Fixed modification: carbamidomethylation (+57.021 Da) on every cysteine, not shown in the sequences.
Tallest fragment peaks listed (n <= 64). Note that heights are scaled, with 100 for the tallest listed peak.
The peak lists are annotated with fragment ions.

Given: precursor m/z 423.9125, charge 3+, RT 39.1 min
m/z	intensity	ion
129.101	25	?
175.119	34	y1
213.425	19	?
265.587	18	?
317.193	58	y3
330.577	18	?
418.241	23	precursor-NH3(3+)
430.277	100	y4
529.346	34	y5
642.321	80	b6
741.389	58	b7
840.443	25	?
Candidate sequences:
1. VRAGEEVVLAAR 90%
Precursor mass error: -3.5 ppm | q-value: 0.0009 | From protein: tRNA pseudouridine synthase B (truB, A0AAD3X4A1) | Residues: 136-147

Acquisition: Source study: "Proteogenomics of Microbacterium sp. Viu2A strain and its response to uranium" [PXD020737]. Sample from Microbacterium sp. Sample details: strain: Viu2A. The proteins were cleaved with trypsin. Data were collected on Q Exactive HF.